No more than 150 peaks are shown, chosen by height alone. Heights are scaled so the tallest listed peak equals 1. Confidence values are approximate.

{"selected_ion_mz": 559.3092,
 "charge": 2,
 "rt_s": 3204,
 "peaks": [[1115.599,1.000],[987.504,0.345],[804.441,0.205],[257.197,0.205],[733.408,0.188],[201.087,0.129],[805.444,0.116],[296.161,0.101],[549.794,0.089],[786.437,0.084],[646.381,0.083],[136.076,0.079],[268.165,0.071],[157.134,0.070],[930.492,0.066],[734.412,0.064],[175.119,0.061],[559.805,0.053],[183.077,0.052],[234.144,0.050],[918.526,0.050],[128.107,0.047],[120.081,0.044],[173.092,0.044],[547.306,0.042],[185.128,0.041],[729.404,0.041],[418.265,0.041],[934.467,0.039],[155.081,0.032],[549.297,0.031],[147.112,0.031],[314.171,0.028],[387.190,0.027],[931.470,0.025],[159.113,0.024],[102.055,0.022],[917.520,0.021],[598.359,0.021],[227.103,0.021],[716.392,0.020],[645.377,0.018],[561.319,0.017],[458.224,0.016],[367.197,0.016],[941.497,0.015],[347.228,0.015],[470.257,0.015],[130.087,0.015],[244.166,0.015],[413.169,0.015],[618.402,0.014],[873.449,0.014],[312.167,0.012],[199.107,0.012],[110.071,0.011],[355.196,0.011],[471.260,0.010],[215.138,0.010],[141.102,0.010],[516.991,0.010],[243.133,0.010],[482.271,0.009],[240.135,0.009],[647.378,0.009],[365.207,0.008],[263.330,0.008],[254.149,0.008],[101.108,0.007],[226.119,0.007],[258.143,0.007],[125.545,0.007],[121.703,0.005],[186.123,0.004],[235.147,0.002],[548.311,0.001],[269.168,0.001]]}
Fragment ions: 147.112: y1 +K, 234.144: y2 +S, 347.228: y3 +L, 418.265: y4 +A, 547.306: y5 +E, 646.381: y6 +V, 733.408: y7 +S, 804.441: y8 +A, 917.520: y9 +I, 201.087: b2 +EA, 314.171: b3 +I, 130.087: y1-17, 786.437: y8-18, 183.077: b2-18, 296.161: b3-18, 367.197: b4-18, 102.055: a1, 173.092: a2, 240.135: int(ASV-18), 258.143: int(ASV), 101.108: immonium K, 235.147: y2 iso1, 548.311: y5 iso1, 647.378: y6 iso1, 734.412: y7 iso1, 805.444: y8 iso1
ID: EAIASVEALSK
Match confidence: 0.99
Competing matches: none
Mods: none
Elemental formula: C48H84N12O18
Mass error: +1.1 ppm
Explained intensity: 33%
Cleavages seen: 9 of 10
Precursor neutral mass: 1116.604 Da

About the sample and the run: Biological source: Drosophila melanogaster. Proteomic analysis of sperm isolated from seminal vesicles of Drosophila melanogaster males to expand the sperm proteome. Sperm came from 7-day-old virgin and mated males, about 300 males pooled per replicate, with two biological replicates per condition planned. The sample: strain: w1118; material: sperm from seminal vesicles; time: 7 days old; medium: cornmeal medium. Digest: trypsin. MS/MS acquired on Q Exactive.